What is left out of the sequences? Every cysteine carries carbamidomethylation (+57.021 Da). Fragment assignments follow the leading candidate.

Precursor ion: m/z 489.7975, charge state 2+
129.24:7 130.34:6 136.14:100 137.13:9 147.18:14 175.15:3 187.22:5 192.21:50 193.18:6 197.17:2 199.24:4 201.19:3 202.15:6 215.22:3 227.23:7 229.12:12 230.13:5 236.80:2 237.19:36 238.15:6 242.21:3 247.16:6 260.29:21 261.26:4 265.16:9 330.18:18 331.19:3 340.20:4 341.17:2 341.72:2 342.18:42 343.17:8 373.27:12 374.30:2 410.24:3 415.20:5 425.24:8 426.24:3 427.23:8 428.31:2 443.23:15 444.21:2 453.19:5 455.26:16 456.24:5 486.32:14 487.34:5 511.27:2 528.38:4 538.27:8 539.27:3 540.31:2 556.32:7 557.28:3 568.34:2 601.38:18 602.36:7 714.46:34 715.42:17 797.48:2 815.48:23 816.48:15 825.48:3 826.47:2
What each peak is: y1+ +K (147.18) | y2+ +L (260.29) | y3+ +L (373.27) | y4+ +L (486.32) | y5+ +D (601.38) | y6+ +L (714.46) | y7+ +T (815.48) | b2+ +YT (265.16) | y2-H2O+ (242.21) | y7-H2O+ (797.48) | b2-H2O+ (247.16) | a2+ (237.19) | y3+ M+1 (374.30) | y4+ M+1 (487.34) | y5+ M+1 (602.36) | y6+ M+1 (715.42) | y7+ M+1 (816.48)
Top candidate: YTLDLLLK 0.99
Chemical formula: C47H79N9O13; Precursor mass error: +0.7 ppm; Cleavages seen: 7 of 7; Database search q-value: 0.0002; Species: Trichodesmium erythraeum; Measured neutral mass: 977.580 Da

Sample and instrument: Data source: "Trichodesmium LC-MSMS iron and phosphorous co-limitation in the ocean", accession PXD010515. Taxon: Trichodesmium erythraeum IMS101. Trichodesmium erythraeum IMS101 was grown under replete, iron-limited, phosphorus-limited and Fe/P co-limited conditions. Cell lines had been selected under 380 or 750 ppm CO2 for about 7 years. The study compares label-free proteomes across nutrient and CO2 treatments with three biological replicates each. Sample details: strain: IMS101. Digestion was done with trypsin. The measurements were made on Orbitrap Fusion. The fragment scans are low resolution (about ±0.5 m/z).